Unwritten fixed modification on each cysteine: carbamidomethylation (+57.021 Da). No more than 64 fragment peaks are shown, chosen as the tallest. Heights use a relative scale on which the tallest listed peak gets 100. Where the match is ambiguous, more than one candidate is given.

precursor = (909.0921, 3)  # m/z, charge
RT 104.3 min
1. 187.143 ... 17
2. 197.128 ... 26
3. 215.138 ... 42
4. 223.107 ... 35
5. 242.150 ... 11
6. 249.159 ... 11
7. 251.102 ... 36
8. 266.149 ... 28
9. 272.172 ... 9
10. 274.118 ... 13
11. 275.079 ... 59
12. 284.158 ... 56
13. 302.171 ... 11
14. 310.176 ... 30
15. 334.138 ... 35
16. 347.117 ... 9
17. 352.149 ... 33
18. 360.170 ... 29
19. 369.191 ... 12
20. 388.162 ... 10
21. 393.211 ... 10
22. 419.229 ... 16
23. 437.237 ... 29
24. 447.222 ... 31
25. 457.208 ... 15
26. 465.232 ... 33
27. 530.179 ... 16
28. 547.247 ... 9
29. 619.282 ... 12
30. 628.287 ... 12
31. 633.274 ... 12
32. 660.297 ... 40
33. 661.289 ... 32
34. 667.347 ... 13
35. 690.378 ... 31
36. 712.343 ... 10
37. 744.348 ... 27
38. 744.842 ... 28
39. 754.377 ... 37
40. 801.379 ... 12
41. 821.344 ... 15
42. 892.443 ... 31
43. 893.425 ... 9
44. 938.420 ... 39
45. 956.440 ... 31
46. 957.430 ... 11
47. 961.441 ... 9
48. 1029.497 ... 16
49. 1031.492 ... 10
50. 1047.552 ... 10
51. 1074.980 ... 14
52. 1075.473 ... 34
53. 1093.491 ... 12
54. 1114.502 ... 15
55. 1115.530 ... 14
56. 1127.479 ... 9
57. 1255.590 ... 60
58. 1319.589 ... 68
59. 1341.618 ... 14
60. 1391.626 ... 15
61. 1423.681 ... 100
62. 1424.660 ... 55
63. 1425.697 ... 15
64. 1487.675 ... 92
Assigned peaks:
187.143  a(2)
197.128  b(2)-18
215.138  b(2)
223.107  internal-SY-28
251.102  internal-SY
266.149  internal-PAP
274.118  internal-SW
275.079  internal-CGG
284.158  b(3)-18
302.171  b(3)
310.176  y(2)
334.138  internal-TSY-18
347.117  internal-WC
352.149  internal-TSY
388.162  internal-CGGL
393.211  y(3)-64
437.237  a(4)
447.222  b(4)-18
457.208  y(3)
465.232  b(4)
547.247  y(9)^2
619.282  internal-PAPEHS
660.297  y(11)^2
667.347  y(5)
690.378  y(6)-64
712.343  y(13)-64^2
744.348  y(13)^2
754.377  y(6)
892.443  y(8)-64
938.420  y(8)-18
956.440  y(8)
1029.497  y(9)-64
1075.473  y(9)-18
1093.491  y(9)
1255.590  y(11)-64
1319.589  y(11)
1423.681  y(13)-64
1487.675  y(13)
Ranked matches: {"ITSYISWCGGLPAPEHSDSPLM(+15.99)YK": 0.90}
Mods: oxidation on M22
Molecular formula: C122H181N29O38S2
Calculated monoisotopic mass: 2724.2564 Da
Mass error: -0.7 ppm
Bonds covered: 11 of 23
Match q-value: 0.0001
Protein match: AASS (MEDL_1587, A0A8S3PRE3)
Position in protein: 638-661
Measured neutral mass: 2724.254 Da
Order not fixed by the main ion series: I1-T2, I5-L11, P12-A13, P14-E15, S17-D18, P20-L21, Y23-K24

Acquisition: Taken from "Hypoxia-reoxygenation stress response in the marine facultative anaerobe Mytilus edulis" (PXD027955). Derived from Mytilus edulis. Experimental condition: material: digestive gland mitochondria; extract: phosphoprotein enrichment; treatment: hypoxia-reoxygenation (10 min anoxia, 15 min reoxygenation). Proteins were cut into peptides with trypsin. Acquisition was done on Q Exactive.